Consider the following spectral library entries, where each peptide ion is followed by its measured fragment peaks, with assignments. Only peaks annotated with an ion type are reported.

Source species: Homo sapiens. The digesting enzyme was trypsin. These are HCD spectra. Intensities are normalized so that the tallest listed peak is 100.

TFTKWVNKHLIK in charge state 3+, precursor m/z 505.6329
1. 110.072/13 <Imm-H>
2. 120.081/21 <Imm-F>
3. 129.102/69 <y1-H2O>
4. 130.086/22 <y1-NH3>
5. 147.113/26 <y1>
6. 159.092/5 <Imm-W>
7. 212.139/5 <int. TK-H2O>
8. 221.128/100 <a2>
9. 230.150/18 <int. TK>
10. 249.123/14 <b2>
11. 251.150/7 <int. HL>
12. 255.673/3 <y4^2>
13. 260.197/10 <y2>
14. 364.234/3 <int. HLI>
15. 373.281/5 <y3>
16. 416.229/6 <int. TKW>
17. 492.330/3 <y4-H2O>
18. 493.289/3 <int. NKHL>
19. 499.629/3 <parent-H2O^3>
20. 510.342/10 <y4>
21. 519.317/7 <y8^2>
22. 562.804/3 <b9-H2O^2>
23. 583.365/7 <y9^2>
24. 625.380/3 <y10-NH3^2>
25. 628.353/3 <b10^2>
26. 633.888/19 <y10^2>
27. 638.435/4 <y5>
28. 664.345/3 <b5>
29. 707.421/5 <y11^2>
30. 752.478/11 <y6>
31. 851.547/11 <y7>
32. 1037.626/17 <y8>
Est. probability: 99%

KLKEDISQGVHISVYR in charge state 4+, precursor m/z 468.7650
1. 136.075/13 <Imm-Y>
2. 175.119/19 <y1>
3. 273.119/11 <int. SQG>
4. 299.165/17 <b5-NH3^2>
5. 307.679/16 <b5^2>
6. 387.717/31 <y6^2>
7. 437.252/17 <y3>
8. 464.508/34 <parent-NH3^4>
9. 464.759/35 <parent-NH3^4 iso1>
10. 486.256/8 <int. LKED>
11. 520.786/17 <y9-H2O^2>
12. 521.280/39 <y9-NH3^2>
13. 524.283/100 <y4>
14. 564.302/10 <y10-H2O^2>
15. 573.307/74 <y10^2>
16. 581.983/11 <y15^3>
17. 597.325/19 <b5-NH3>
18. 614.351/20 <b5>
19. 618.346/9 <b11^2>
20. 629.849/9 <y11^2>
21. 637.367/63 <y5>
22. 687.360/11 <y12^2>
23. 774.426/42 <y6>
24. 930.514/28 <y8>
Est. probability: 99%

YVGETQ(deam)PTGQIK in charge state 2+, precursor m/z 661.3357
1. 101.071/4 <Imm-Q>
2. 102.055/5 <Imm-E>
3. 129.103/18 <y1-H2O>
4. 130.087/6 <y1-NH3>
5. 136.076/100 <Imm-Y>
6. 147.113/6 <y1>
7. 159.077/2 <int. TG>
8. 171.112/1 <int. PT-CO>
9. 186.087/3 <int. GQ>
10. 187.071/6 <int. GE>
11. 199.108/3 <int. PT>
12. 213.087/3 <int. ET-H2O>
13. 231.098/3 <int. ET>
14. 235.144/70 <a2>
15. 256.130/1 <int. PTG>
16. 260.198/3 <y2>
17. 263.139/12 <b2>
18. 270.109/4 <int. GET-H2O>
19. 287.135/4 <int. TGQ>
20. 288.119/3 <int. GET>
21. 320.161/6 <b3>
22. 384.188/17 <int. PTGQ>
23. 445.276/8 <y4>
24. 497.276/7 <int. PTGQI>
25. 546.326/3 <y5>
26. 625.367/2 <y6-H2O>
27. 626.359/1 <y6-NH3>
28. 643.378/34 <y6>
29. 754.404/3 <y7-H2O>
30. 772.426/1 <y7>
31. 873.469/10 <y8>
32. 1041.511/4 <y10-H2O>
33. 1059.534/19 <y10>
Est. probability: 99%

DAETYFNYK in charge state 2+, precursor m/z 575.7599
1. 120.082/14 <Imm-F>
2. 129.103/11 <y1-H2O>
3. 130.087/6 <y1-NH3>
4. 136.077/32 <Imm-Y>
5. 147.114/10 <y1>
6. 159.077/100 <a2>
7. 169.062/5 <b2-H2O>
8. 187.073/50 <b2>
9. 201.088/4 <int. AE>
10. 213.088/13 <int. ET-H2O>
11. 231.099/4 <int. ET>
12. 237.125/10 <int. TY-CO>
13. 250.120/8 <int. NY-CO>
14. 262.120/17 <int. FN>
15. 265.120/6 <int. TY>
16. 278.115/4 <int. NY>
17. 283.146/7 <int. YF-CO>
18. 292.167/6 <y2-H2O>
19. 298.105/4 <b3-H2O>
20. 310.178/33 <y2>
21. 311.141/6 <int. YF>
22. 316.116/7 <b3>
23. 399.153/6 <b4-H2O>
24. 407.196/16 <y3-NH3>
25. 412.189/2 <int. TYF>
26. 417.167/4 <b4>
27. 424.222/36 <y3>
28. 425.184/12 <int. YFN>
29. 526.231/3 <int. TYFN>
30. 554.266/10 <y4-NH3>
31. 571.291/53 <y4>
32. 588.250/2 <int. YFNY>
33. 717.332/3 <y5-NH3>
34. 734.356/30 <y5>
35. 835.404/31 <y6>
36. 946.436/10 <y7-H2O>
37. 964.447/12 <y7>
Est. probability: 99%

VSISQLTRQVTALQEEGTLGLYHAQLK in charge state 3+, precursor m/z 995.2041
1. 101.070/13 <Imm-Q>
2. 129.102/9 <y1-H2O>
3. 147.112/9 <y1>
4. 187.107/19 <b2>
5. 242.150/17 <int. QL>
6. 260.197/18 <y2>
7. 282.180/23 <b3-H2O>
8. 387.154/10 <int. QEE>
9. 414.235/9 <int. TALQ>
10. 507.293/28 <b9^2>
11. 521.806/14 <y9^2>
12. 556.832/15 <b10^2>
13. 557.329/15 <b10^2 iso1>
14. 596.359/22 <y5>
15. 598.351/30 <b11-H2O^2>
16. 600.847/23 <y11^2>
17. 607.358/19 <b11^2>
18. 633.857/36 <b12-H2O^2>
19. 642.874/22 <b12^2>
20. 699.420/17 <b13^2>
21. 793.927/21 <y14^2>
22. 827.967/13 <b15^2>
23. 929.520/100 <y8>
24. 962.197/9 <y26^3>
25. 977.529/15 <y18-NH3^2>
26. 989.226/13 <parent-H2O^3>
27. 1042.611/33 <y9>
28. 1112.640/48 <b10>
29. 1200.672/66 <y11>
30. 1284.728/50 <b12>
31. 1329.719/41 <y12>
32. 1397.819/56 <b13>
33. 1458.759/57 <y13>
34. 1586.820/34 <y14>
Est. probability: 90%